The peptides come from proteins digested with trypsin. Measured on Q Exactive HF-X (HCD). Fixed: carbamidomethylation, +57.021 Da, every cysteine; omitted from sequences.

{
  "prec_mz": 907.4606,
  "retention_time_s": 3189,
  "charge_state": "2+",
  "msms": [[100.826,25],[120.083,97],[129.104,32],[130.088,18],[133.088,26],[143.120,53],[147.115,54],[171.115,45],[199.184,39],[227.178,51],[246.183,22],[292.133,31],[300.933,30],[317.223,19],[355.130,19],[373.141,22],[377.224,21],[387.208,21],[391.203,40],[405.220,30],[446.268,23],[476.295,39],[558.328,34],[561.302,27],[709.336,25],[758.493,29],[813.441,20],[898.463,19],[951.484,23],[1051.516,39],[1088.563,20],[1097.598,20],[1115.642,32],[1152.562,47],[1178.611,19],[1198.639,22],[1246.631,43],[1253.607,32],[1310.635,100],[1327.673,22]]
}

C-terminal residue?
K (lysine).

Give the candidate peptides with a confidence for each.
VSFGLGTTTEM[+15.9949]IDEAVK
Estimated confidence: very high

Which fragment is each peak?
120.083: imm(F)
129.104: y1-H2O
130.088: y1-NH3
147.115: y1
246.183: y2
292.133: internal SFG
317.223: y3
391.203: b4
405.220: internal SFGL
446.268: y4
898.463: parent-H2O++
1051.516: y9
1088.563: y10-CH4SO
1152.562: y10
1246.631: y12-CH4SO
1310.635: y12